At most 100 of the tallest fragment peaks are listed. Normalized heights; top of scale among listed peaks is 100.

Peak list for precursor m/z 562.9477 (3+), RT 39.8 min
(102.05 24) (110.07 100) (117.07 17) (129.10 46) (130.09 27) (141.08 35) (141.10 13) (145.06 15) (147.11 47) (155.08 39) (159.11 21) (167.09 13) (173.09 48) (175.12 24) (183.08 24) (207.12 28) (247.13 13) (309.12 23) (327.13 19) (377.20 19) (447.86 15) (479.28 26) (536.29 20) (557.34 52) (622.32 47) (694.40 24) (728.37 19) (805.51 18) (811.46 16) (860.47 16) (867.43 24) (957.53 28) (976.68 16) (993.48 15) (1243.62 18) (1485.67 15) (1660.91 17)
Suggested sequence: EAGSVGDNPVRLDTEK
Match confidence: 90%
Modified residues: none
Formula: C69H115N21O28
Theoretical neutral mass: 1685.8220 Da
Mass error: -0.5 ppm
Share of listed intensity explained: 39%
Bonds covered: 6 of 15
Observed mass: 1685.821 Da
Order taken from the database: E1-V5, G6-D7, V10-D13, T14-E15
Fragment assignments: a2 (173.09); y1 (147.11); y11++ (622.32); y1-H2O (129.10); y8 (957.53); y1-NH3 (130.09); a1 (102.05); b2-H2O (183.08); y9++ (536.29); y3 (377.20); b4-H2O (327.13); y11 (1243.62); y7 (860.47)

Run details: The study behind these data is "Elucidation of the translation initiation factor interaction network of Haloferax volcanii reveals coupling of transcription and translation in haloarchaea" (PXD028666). The material is from Haloferax volcanii. Recorded for this sample: material: cytoplasmic extract, nickel affinity eluate; extract: His6-tag co-affinity isolation, tryptic digest. Enzymatic digestion was performed using trypsin. Recorded with HCD fragmentation (instrument: LTQ Orbitrap Velos).